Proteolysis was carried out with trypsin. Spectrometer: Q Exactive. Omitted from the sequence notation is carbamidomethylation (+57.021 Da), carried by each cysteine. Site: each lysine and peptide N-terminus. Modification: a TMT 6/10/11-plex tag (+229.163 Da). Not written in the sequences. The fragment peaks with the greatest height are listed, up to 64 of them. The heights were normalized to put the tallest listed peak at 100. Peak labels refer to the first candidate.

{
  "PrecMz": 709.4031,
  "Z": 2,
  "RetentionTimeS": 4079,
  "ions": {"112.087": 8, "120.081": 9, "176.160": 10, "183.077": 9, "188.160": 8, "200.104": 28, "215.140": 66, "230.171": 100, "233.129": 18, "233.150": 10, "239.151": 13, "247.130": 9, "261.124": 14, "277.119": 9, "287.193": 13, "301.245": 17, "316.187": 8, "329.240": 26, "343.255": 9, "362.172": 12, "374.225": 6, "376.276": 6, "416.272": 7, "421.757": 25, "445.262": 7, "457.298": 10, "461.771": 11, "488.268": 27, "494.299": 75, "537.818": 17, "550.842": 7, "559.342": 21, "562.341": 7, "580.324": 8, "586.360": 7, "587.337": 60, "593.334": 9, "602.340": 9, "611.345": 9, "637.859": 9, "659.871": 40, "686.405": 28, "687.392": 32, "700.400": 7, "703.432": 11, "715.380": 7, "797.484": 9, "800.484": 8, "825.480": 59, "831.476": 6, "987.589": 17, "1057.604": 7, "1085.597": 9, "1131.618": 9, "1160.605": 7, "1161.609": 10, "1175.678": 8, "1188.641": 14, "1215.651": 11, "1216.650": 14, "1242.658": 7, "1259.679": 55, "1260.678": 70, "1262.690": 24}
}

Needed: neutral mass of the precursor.
It is 1416.792 Da, since (m/z − 1.00728) × 2 gives that value.

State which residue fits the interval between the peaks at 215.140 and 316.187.
The step is 101.047; threonine (T) has residue mass 101.048 and matches it.

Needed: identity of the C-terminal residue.
V = valine.

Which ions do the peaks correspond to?
112.087 is immonium R-NH3 | 215.140 is y2 | 230.171 is tag ion | 287.193 is b1 | 316.187 is y3 | 362.172 is int. PYT | 374.225 is b2 | 421.757 is b6++ | 461.771 is b7-NH3++ | 488.268 is b3 | 559.342 is a4 | 587.337 is b4 | 593.334 is b9-H2O++ | 602.340 is b9++ | 686.405 is b5 | 700.400 is parent-H2O++ | 715.380 is y6-NH3 | 825.480 is b6-NH3 | 831.476 is y7 | 1085.597 is b8-NH3 | 1131.618 is y10

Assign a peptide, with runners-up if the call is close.
GSNVVRPYTPV
Estimated confidence: high, 99%